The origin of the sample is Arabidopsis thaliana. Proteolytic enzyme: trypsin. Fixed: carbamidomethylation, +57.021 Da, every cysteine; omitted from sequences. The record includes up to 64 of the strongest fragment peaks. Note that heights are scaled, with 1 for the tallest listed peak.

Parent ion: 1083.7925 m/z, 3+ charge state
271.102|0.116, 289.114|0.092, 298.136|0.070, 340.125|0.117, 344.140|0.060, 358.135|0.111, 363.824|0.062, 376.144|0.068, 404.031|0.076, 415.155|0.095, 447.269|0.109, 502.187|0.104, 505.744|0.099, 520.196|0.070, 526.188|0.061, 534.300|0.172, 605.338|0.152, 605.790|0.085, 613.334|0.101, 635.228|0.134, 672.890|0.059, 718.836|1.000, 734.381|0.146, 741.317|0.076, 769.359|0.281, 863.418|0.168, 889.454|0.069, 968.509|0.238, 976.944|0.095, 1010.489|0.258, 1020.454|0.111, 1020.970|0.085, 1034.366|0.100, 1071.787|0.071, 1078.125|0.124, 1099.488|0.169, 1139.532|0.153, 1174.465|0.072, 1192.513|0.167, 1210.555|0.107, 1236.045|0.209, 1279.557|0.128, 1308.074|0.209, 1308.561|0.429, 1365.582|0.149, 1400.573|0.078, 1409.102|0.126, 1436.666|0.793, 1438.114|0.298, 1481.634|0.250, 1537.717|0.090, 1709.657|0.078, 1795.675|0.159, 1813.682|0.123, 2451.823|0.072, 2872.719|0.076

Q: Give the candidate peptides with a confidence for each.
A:
- GSGSSGSDGSSGEGTSGTEQTPEAEFEEASGSRK | firm

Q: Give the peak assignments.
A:
m/z 271.102: b4-H2O
m/z 289.114: b4
m/z 358.135: b5-H2O
m/z 376.144: b5
m/z 415.155: b6-H2O
m/z 447.269: y4
m/z 502.187: b7-H2O
m/z 505.744: y9^2
m/z 520.196: b7
m/z 534.300: y5
m/z 605.338: y6
m/z 605.790: y11^2
m/z 635.228: b8
m/z 718.836: y13^2
m/z 734.381: y7
m/z 769.359: y14^2
m/z 863.418: y8
m/z 976.944: y18^2
m/z 1010.489: y9
m/z 1020.454: y19^2
m/z 1034.366: b13-H2O
m/z 1078.125: precursor-NH3^3
m/z 1099.488: y21^2
m/z 1139.532: y10
m/z 1192.513: y23^2
m/z 1210.555: y11
m/z 1236.045: y24^2
m/z 1279.557: y25^2
m/z 1308.074: y26^2
m/z 1365.582: y27^2
m/z 1400.573: y28-NH3^2
m/z 1409.102: y28^2
m/z 1436.666: y13
m/z 1537.717: y14
m/z 1795.675: b21-H2O
m/z 1813.682: b21

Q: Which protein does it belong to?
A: Heat shock 70 kDa protein 9, mitochondrial (HSP70-9, Q8GUM2), residues 649 to 682; the same sequence is also encoded elsewhere (other genes: 1).

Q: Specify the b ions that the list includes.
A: b4, b5, b7, b8 and b21.

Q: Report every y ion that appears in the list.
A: y4, y5, y6, y7, y8, y9, y10, y11, y13, y14, y18, y19, y21, y23, y24, y25, y26, y27 and y28.

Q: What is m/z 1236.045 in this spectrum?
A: The identity of the m/z 1236.045 peak is y24^2: the last 24 residues (SGEGTSGTEQTPEAEFEEASGSRK), charge 2+.